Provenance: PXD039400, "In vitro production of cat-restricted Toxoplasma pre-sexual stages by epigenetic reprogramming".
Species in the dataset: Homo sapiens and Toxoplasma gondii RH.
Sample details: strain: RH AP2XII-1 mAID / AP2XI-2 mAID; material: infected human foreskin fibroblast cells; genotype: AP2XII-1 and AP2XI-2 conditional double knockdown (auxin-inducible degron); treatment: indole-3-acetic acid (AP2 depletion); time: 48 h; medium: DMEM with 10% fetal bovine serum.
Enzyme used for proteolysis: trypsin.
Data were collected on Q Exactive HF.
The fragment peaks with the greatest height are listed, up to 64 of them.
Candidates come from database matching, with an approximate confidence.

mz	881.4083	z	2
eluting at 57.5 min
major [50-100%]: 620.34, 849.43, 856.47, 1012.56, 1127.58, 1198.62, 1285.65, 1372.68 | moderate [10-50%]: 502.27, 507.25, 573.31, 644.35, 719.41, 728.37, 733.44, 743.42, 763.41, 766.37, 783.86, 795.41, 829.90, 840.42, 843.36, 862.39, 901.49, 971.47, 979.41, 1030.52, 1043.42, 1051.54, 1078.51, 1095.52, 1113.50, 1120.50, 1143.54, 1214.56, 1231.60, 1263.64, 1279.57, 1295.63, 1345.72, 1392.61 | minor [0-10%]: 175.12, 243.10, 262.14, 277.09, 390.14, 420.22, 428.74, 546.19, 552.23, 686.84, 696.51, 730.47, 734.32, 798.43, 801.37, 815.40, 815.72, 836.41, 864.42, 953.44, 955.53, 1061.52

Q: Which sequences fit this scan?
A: [+42.0106]-AEM[+15.9949]SSADGVHVLSGTSR (prob. 99%)

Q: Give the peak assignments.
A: 856.47: y8, 1012.56: y10, 1127.58: y11, 1198.62: y12, 1285.65: y13, 1372.68: y14, 620.34: y6, 719.41: y7, 507.25: y5, 1043.42: b10, 979.41: b10-CH4SO, 390.14: b3, 686.84: y14^2+, 428.74: y8^2+, 955.53: y9, 546.19: b5-H2O, 175.12: y1, 420.22: y4, 243.10: b2, 277.09: internal EM[+15.9949]

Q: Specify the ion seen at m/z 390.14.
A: Ion b3 is the peak at m/z 390.14: the first 3 residues (AEM), charge 1+.

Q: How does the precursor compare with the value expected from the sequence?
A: Theoretical m/z = 881.4072, thus error = +1.2 ppm.

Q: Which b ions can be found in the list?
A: b2, b3 and b10.

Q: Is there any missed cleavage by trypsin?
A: Zero.